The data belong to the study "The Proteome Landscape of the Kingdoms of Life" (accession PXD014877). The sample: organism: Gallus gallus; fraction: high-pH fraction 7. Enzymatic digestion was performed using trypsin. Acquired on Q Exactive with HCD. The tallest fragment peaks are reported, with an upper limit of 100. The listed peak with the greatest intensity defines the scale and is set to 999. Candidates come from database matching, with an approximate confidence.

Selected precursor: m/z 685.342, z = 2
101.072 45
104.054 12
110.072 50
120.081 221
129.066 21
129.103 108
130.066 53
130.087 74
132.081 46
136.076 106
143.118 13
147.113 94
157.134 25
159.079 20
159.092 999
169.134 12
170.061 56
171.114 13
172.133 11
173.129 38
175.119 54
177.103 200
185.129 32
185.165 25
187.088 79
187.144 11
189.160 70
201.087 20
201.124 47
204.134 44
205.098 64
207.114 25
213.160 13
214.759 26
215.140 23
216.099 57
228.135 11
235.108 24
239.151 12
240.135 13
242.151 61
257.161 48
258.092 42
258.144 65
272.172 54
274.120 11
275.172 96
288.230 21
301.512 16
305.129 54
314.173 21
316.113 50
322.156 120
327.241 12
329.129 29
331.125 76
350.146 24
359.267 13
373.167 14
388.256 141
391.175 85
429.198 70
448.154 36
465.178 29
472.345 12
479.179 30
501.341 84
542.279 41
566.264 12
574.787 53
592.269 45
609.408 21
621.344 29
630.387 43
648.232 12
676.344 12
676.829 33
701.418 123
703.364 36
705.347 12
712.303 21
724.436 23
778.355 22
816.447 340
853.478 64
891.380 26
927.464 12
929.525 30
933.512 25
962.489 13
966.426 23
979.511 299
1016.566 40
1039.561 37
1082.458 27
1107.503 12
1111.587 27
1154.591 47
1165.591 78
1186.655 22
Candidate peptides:
* GFWYDAEILQK - very high, 99%
Modified residues: none
Formula: C66H92N14O18
Calculated mass: 1368.6714 Da
Intensity explained: 65%
Bonds covered: 9 of 10
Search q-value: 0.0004
From protein: E3 ubiquitin-protein ligase UHRF (UHRF1, A0A8V1AJ28)
Taxon: Gallus gallus
Stretches of unproven order: G1-F2
What each peak is: immonium Q (101.072), immonium F (120.081), y_1-H2O (129.103), y_1-NH3 (130.087), immonium Y (136.076), y_1 (147.113), immonium W (159.092), a_2 (177.103), b_2-H2O (187.088), int(AE) (201.087), b_2 (205.098), int(LQ) (242.151), y_2-H2O (257.161), y_2-NH3 (258.144), y_2 (275.172), int(AEI) (314.173), int(DAE) (316.113), b_3-H2O (373.167), y_3 (388.256), b_3 (391.175), int(DAEI) (429.198), int(WYD) (465.178), int(YDAE) (479.179), y_4 (501.341), y_9-NH3 2+ (574.787), y_5 (630.387), parent-H2O 2+ (676.344), parent-NH3 2+ (676.829), y_6 (701.418), y_7 (816.447), y_8-NH3 (962.489), y_8 (979.511), y_9 (1165.591)